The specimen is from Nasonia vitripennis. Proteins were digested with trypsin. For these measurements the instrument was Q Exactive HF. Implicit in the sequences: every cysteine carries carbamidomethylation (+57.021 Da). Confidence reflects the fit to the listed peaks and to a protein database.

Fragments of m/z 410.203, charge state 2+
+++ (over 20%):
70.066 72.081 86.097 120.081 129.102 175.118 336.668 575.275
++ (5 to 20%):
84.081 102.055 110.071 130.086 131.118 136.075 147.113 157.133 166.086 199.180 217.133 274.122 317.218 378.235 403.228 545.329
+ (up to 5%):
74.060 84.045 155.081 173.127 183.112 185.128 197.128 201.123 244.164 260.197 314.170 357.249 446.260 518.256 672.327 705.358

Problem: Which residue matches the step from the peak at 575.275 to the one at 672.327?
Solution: Spacing 97.052 -> proline (P), residue mass 97.053.

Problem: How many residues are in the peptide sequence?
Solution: It has 7 residues.

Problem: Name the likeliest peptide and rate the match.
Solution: FPGDLDR (firm, 99%)

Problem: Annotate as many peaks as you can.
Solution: 70.066 P immonium, 86.097 L/I immonium, 120.081 F immonium, 155.081 internal PG, 175.118 y1, 217.133 a2, 336.668 y6++, 403.228 y3, 518.256 y4, 575.275 y5, 672.327 y6
Probably co-isolated: LCVEGLK, charge 2, m/z 409.73; its peaks: 147.113 y1, 260.197 y2, 274.122 b2, 317.218 y3, 446.260 y4, 545.329 y5, 705.358 y6